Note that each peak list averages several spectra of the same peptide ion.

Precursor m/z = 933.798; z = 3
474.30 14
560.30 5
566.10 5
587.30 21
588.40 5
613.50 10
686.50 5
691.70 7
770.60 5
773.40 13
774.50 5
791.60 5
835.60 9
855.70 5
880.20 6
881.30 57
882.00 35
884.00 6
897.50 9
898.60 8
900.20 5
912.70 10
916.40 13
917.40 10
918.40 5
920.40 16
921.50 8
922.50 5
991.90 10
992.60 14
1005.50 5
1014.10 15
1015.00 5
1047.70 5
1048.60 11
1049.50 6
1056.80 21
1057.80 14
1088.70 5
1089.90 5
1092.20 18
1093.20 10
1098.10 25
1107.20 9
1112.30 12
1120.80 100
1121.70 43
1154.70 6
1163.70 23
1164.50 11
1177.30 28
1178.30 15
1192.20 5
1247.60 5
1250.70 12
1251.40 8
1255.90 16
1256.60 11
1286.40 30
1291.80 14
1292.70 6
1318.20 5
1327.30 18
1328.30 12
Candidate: VEAFLGAELC[Carbamidomethyl]QEAHNPIM[Oxidation]SVLGQAAK
Certainty: 0.99
Other candidates: none
Modifications: carbamidomethylation on C10 and oxidation on M18
Chemical formula: C121H195N33O39S2
Theoretical neutral mass: 2798.3731 Da
Explained intensity: 55%
Bond coverage: 20 of 25
Source protein: Glutathione S-transferase theta-2 (Gstt2, P30713)
Residues: 197-222
Species: Rattus norvegicus
Labelled peaks: 474.30 = y5 | 560.30 = b5 | 587.30 = y6 | 588.40 = y6 isotope | 686.50 = y7 | 773.40 = y8 | 774.50 = y8 isotope | 791.60 = y15²⁺ | 835.60 = b15²⁺ | 855.70 = y16²⁺ | 884.00 = b16²⁺ | 920.40 = y9 | 921.50 = y9 isotope | 991.90 = y18²⁺ | 1014.10 = b18²⁺ | 1048.60 = b19-H2O²⁺ | 1056.80 = y19²⁺ | 1092.20 = y20²⁺ | 1098.10 = b20-H2O²⁺ | 1107.20 = b20²⁺ | 1120.80 = y21²⁺ | 1154.70 = b21-H2O²⁺ | 1163.70 = b21²⁺ | 1177.30 = y22²⁺ | 1192.20 = b22²⁺ | 1250.70 = y23²⁺ | 1256.60 = b23²⁺ | 1286.40 = y24²⁺ | 1291.80 = b24²⁺ | 1318.20 = b25-H2O²⁺ | 1327.30 = b25²⁺

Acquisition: Biological source: Rattus norvegicus. Fragmentation = CID. The fragment scans are low resolution (about ±0.5 m/z).